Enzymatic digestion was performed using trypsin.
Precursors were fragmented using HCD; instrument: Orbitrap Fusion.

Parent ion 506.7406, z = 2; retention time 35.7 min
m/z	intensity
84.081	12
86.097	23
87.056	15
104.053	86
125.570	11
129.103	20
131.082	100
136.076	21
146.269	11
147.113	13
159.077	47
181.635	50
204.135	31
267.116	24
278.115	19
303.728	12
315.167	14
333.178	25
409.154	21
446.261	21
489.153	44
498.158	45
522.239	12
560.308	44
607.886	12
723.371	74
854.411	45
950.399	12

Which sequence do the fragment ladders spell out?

The neutral mass of the precursor (m/z 506.7406, 2+) is 1011.467 Da.

We read the y series from the C-terminus, starting from water plus a proton (19.018):
y1 147.113: +128.095 = K
y2 204.135: +57.022 = G
y3 333.178: +129.043 = E
y4 446.261: +113.083 = L/I
y5 560.308: +114.047 = N
y6 723.371: +163.063 = Y
y7 854.411: +131.040 = M
Interval from the last y ion to the full peptide (MH+): 158.06 = maybe A + S, or G + T; order not shown

These singly charged ions give only part of the sequence: (158.06 Da)MYNLEGK. Leu and Ile weigh the same, so both are written L.

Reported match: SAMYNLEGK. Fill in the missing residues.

Gap 158.06 -> SA (158.069)
The whole peptide comes to 1011.470 Da, against 1011.467 measured.

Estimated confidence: 0.99
Annotated peaks: 147.11 = y1 | 204.14 = y2 | 333.18 = y3 | 446.26 = y4 | 560.31 = y5 | 723.37 = y6 | 854.41 = y7 | 159.08 = b2 | 129.10 = y1-H2O | 315.17 = y3-H2O | 131.08 = a2 | 278.12 = internal YN | 409.15 = internal MYN | 522.24 = internal MYNL | 84.08 = immonium K-NH3 | 86.10 = immonium L/I | 87.06 = immonium N | 104.05 = immonium M | 136.08 = immonium Y